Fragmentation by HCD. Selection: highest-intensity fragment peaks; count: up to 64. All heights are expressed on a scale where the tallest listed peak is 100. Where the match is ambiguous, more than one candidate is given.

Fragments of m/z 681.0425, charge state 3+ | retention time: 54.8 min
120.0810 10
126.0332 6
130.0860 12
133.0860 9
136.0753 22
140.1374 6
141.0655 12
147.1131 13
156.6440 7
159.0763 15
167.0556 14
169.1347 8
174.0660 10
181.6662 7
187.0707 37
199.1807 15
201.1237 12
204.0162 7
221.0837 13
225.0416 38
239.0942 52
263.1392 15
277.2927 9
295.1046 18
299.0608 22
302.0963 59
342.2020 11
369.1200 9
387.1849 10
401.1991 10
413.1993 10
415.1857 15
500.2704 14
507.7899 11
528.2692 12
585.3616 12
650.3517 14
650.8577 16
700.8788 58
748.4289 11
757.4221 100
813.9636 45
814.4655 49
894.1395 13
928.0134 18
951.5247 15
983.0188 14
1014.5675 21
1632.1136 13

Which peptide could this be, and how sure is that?
1. GEDLLLTGEVSWRPLVEK | 0.90

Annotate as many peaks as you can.
130.0860 y1-NH3 | 147.1131 y1 | 159.0763 a2 | 187.0707 b2 | 302.0963 b3 | 342.2020 int DLL | 387.1849 a4 | 415.1857 b4 | 500.2704 a5 | 507.7899 y8²⁺ | 528.2692 b5 | 585.3616 y5 | 650.3517 y11²⁺ | 650.8577 y11²⁺+i | 700.8788 y12²⁺ | 748.4289 y13-H2O²⁺ | 757.4221 y13²⁺ | 813.9636 y14²⁺ | 814.4655 y14²⁺+i | 928.0134 y16²⁺ | 1014.5675 y8

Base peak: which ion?
m/z 757.4221 = y13²⁺; the last 13 residues (LTGEVSWRPLVEK), charge 2+.

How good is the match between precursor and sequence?
Error +8.1 ppm vs. calculated m/z 681.0370.

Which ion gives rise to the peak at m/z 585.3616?
The peak at m/z 585.3616 is assigned to y5, which represents the last 5 residues (PLVEK), charge 1+.

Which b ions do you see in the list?
b2, b3, b4 and b5.